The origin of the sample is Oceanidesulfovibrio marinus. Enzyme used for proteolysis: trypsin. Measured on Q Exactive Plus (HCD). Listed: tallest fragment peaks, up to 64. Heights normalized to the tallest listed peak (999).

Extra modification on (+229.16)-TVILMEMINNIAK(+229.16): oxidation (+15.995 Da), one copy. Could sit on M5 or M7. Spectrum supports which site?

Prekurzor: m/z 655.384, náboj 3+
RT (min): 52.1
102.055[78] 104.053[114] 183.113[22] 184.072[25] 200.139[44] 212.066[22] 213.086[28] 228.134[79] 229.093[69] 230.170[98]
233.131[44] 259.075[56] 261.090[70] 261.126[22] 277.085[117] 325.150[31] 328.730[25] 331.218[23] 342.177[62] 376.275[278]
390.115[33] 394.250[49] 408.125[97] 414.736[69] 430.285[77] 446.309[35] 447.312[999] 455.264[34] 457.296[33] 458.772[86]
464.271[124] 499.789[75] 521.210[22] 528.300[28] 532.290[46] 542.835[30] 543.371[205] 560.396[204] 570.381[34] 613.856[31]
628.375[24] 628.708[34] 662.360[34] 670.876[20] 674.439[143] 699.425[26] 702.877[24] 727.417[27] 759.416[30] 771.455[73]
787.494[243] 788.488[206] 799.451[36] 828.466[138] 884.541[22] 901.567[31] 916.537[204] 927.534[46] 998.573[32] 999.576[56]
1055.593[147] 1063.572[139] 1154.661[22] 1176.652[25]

Compatible with b5 at 787.494 and b6 at 916.537: M7. Not compatible: M5. The peptide is (+229.16)-TVILMEM(+15.99)INNIAK(+229.16), with the modification on M7.

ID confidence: 0.99
Fragment assignments:
102.055,imm. E
104.053,imm. M
200.139,internal-IN-CO
228.134,internal-IN
229.093,internal-NN
230.170,intact tag
233.131,internal-M(+15.99)I-CO
259.075,internal-EM(+15.99)-H2O
261.090,internal-ME
261.126,internal-M(+15.99)I
277.085,internal-EM(+15.99)
331.218,b1
342.177,internal-INN
376.275,y1
390.115,internal-MEM(+15.99)-H2O
408.125,internal-MEM(+15.99)
430.285,b2
447.312,y2
455.264,internal-INNI
521.210,internal-LMEM(+15.99)
543.371,b3
560.396,y3
674.439,y4
702.877,y10-NH3^2
759.416,y11-NH3^2
771.455,y5-NH3
787.494,b5
788.488,y5
884.541,y6-NH3
901.567,y6
916.537,b6
999.576,b7-CH4SO
1063.572,b7
1176.652,b8